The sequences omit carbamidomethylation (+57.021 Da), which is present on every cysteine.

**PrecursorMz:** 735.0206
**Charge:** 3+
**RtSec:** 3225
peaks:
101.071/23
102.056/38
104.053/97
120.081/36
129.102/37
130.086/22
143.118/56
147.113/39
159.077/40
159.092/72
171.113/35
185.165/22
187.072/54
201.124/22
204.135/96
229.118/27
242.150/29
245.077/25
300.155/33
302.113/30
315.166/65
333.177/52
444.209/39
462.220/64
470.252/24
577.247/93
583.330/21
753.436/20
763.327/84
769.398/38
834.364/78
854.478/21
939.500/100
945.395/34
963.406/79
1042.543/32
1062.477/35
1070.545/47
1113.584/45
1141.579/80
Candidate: GEIQARNLGMAVEAWDEEGK [confident, 99%]
PTMs: none; Elemental formula: C93H147N27O33S; Calculated monoisotopic mass: 2202.0375 Da; Bond coverage: 14 of 19; Precursor neutral mass: 2202.040 Da; Stretches of unproven order: G1-E2, Q4-N7, L8-G9
Peaks accounted for:
  101.071 immonium Q
  102.056 immonium E
  104.053 immonium M
  129.102 y1-H2O
  130.086 y1-NH3
  143.118 int LG-CO
  147.113 y1
  159.077 a2
  159.092 immonium W
  171.113 int LG
  187.072 b2
  201.124 int VE-CO
  204.135 y2
  229.118 int VE
  242.150 int IQ
  245.077 int DE
  300.155 b3
  302.113 int WD
  315.166 y3-H2O
  333.177 y3
  444.209 y4-H2O
  462.220 y4
  470.252 b9(2+)
  577.247 y5
  763.327 y6
  769.398 b7
  834.364 y7
  939.500 b9
  945.395 y8-H2O
  963.406 y8
  1042.543 a10
  1062.477 y9
  1070.545 b10
  1113.584 a11
  1141.579 b11

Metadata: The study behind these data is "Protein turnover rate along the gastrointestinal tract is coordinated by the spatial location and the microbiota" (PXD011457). The sample was prepared from Mus musculus. Experimental condition: treatment: germ-free. Proteins were subjected to digestion with trypsin. Note that fragmentation was by HCD.